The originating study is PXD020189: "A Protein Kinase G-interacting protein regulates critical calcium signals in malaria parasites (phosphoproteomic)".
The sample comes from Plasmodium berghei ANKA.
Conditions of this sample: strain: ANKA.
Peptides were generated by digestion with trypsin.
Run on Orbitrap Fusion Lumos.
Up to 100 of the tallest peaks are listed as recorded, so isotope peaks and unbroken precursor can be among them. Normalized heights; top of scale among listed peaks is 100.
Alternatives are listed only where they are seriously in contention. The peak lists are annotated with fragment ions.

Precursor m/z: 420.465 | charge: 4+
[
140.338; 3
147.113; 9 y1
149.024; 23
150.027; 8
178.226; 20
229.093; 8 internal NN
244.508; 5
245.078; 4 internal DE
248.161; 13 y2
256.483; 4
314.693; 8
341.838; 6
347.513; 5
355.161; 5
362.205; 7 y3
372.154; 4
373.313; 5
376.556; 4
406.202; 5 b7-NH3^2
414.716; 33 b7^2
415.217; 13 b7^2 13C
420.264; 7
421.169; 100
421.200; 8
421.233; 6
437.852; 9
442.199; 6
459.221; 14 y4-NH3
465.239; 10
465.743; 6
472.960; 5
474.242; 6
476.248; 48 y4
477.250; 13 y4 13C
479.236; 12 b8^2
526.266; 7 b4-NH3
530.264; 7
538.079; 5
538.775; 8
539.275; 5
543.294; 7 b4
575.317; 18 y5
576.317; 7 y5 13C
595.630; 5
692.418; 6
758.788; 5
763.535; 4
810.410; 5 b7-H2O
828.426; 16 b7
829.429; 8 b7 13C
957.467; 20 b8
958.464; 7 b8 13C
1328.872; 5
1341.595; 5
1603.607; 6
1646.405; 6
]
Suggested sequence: KREELGDEFVNNTK (near certain, 99%)
Mods: none; Molecular formula: C71H115N21O26; Calculated monoisotopic mass: 1677.8322 Da; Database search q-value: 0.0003; Protein: Glideosome-associated connector (PBANKA_1137800, A0A509APX7); Organism: Plasmodium berghei; Neutral mass: 1677.831 Da